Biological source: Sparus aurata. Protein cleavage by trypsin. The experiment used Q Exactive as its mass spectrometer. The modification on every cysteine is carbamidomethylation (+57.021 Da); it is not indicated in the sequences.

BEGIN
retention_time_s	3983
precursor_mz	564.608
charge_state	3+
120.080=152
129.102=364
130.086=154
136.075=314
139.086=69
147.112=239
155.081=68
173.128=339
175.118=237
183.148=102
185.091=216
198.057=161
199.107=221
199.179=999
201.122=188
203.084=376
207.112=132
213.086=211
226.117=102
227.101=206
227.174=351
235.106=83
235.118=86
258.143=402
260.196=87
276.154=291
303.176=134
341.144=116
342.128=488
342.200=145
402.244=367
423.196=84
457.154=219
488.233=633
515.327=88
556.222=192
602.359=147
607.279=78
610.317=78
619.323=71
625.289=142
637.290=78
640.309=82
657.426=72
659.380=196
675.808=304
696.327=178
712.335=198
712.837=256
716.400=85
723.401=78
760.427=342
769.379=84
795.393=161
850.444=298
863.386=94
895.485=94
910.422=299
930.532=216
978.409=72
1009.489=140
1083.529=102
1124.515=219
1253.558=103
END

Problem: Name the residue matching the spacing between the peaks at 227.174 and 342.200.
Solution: Difference 115.026, in line with aspartate (D) (residue mass 115.027).

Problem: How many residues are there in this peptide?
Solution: The peptide has 15 residues.

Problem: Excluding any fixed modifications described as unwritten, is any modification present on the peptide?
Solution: Negative.

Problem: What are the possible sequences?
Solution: LLDPEDVDVAHPDEK
Estimated confidence: 99%

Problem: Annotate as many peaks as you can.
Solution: 129.102 [y(1)-H2O]; 130.086 [y(1)-NH3]; 147.112 [y(1)]; 199.179 [a(2)]; 227.174 [b(2)]; 258.143 [y(2)-H2O]; 276.154 [y(2)]; 342.128 [internal DPE]; 342.200 [b(3)]; 423.196 [internal DVAH]; 457.154 [internal DPED]; 488.233 [y(4)]; 556.222 [internal PEDVD]; 607.279 [y(5)-H2O]; 625.289 [y(5)]; 675.808 [y(12)^2]; 696.327 [y(6)]; 795.393 [y(7)]; 910.422 [y(8)]; 1009.489 [y(9)]; 1124.515 [y(10)]; 1253.558 [y(11)]
Likely interfering peptide: GPDRPTPQPHPQDLNSLVQR, 4+, precursor 563.79. Ions: 155.081 [b(2)]; 175.118 [y(1)]; 303.176 [y(2)]; 402.244 [y(3)]; 515.327 [y(4)]; 602.359 [y(5)]; 716.400 [y(6)]; 1083.529 [b(10)]